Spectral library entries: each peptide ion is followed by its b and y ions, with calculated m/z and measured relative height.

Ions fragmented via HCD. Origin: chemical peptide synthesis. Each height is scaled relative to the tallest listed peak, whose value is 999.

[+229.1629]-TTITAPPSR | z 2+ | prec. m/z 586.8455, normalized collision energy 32
175.12,400 (y1); 262.15,10 (y2); 331.22,250 (b1); 359.20,30 (y3); 432.27,210 (b2); 456.26,310 (y4); 527.29,120 (y5); 545.35,210 (b3); 628.34,290 (y6); 646.40,480 (b4)
717.43,999 (b5); 741.43,150 (y7); 814.49,40 (b6); 842.47,340 (y8); 998.57,120 (b8)

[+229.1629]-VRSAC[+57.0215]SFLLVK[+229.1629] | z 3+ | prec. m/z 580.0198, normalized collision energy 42
243.17,50 (b2(2+)); 286.69,20 (b3(2+)); 322.21,30 (b4(2+)); 329.24,20 (b1); 376.28,999 (y1); 402.22,70 (b5(2+)); 445.74,240 (b6(2+)); 468.31,30 (y6(2+)); 475.34,669 (y2); 485.34,30 (b2)
519.27,350 (b7(2+)); 575.82,270 (b8(2+)); 588.43,420 (y3); 632.36,100 (b9(2+)); 643.41,20 (b4); 701.51,140 (y4); 803.44,20 (b5); 848.58,40 (y5); 890.47,90 (b6); 935.61,10 (y6)
1037.54,110 (b7); 1150.62,70 (b8); 1263.71,30 (b9)

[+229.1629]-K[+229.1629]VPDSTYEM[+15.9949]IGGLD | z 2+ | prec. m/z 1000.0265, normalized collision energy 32
247.13,50 (y2); 304.15,10 (y3); 361.17,40 (y4); 474.26,60 (y5); 587.43,290 (b1); 621.29,20 (y6); 625.36,220 (b7(2+)); 686.50,300 (b2); 689.88,999 (b8(2+)); 763.40,779 (b9(2+))
819.94,150 (b10(2+)); 848.46,160 (b11(2+)); 876.97,160 (b12(2+)); 898.58,180 (b4); 933.51,40 (b13(2+)); 985.61,30 (b5); 1086.66,70 (b6); 1249.72,60 (b7); 1378.76,100 (b8); 1525.80,10 (b9)

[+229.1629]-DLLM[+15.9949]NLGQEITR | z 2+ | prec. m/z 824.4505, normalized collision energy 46
175.12,350 (y1); 276.17,80 (y2); 345.20,999 (b1); 389.25,130 (y3); 458.28,440 (b2); 518.29,30 (y4); 571.37,310 (b3); 646.35,20 (y5); 703.37,70 (y6); 718.40,30 (b4)
816.46,40 (y7); 832.44,30 (b5); 930.50,60 (y8)